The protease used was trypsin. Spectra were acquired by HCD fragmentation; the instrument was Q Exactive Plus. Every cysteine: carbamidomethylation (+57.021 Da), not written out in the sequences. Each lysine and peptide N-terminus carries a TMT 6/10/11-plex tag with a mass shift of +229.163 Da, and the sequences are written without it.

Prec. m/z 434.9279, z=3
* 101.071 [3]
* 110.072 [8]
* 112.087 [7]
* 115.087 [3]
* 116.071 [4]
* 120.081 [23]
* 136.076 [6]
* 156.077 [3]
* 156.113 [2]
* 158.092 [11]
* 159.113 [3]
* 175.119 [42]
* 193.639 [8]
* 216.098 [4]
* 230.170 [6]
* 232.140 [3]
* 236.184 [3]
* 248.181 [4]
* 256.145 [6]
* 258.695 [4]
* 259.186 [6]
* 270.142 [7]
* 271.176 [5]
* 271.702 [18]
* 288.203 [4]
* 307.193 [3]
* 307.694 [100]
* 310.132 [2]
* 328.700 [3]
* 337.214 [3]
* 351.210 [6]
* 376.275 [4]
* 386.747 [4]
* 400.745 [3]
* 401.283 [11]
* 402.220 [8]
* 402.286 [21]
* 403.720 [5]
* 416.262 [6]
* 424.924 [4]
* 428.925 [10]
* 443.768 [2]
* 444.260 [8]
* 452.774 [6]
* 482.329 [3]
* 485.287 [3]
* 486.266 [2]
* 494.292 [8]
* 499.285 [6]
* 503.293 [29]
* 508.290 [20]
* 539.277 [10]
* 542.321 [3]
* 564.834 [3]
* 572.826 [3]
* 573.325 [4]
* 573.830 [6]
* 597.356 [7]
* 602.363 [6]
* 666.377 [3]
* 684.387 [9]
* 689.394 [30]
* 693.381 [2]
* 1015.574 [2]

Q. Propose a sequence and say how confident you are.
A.
1) RLDSVSQIR, near certain, 99%

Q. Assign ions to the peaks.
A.
ion	m/z
y1	175.12
y2	288.20
y3	416.26
y4	503.29
y5	602.36
y6	689.39
b1^2	193.64
b3^2	307.69
b4^2	351.21
b5^2	400.75
b6^2	444.26
b7	1015.57
b7^2	508.29
b8^2	564.83
y1-17	158.09
y2-17	271.18
y4-18	485.29
y4-17	486.27
b2-17	482.33
b3-17	597.36
b4-17	684.39
b7-18^2	499.29
precursor-18^3	428.93
internal SQ	216.10
imm. Q	101.07
imm. R-17	112.09
tag ion	230.17

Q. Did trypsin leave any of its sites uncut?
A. The peptide has 1, after R1.

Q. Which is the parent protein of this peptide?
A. Protein-glutamate methylesterase/protein-glutamine glutaminase (cheB, A0A6P1ZIT9), residues 217 to 225.

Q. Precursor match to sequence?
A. Calculated m/z: 434.9279; error: 0.0 ppm.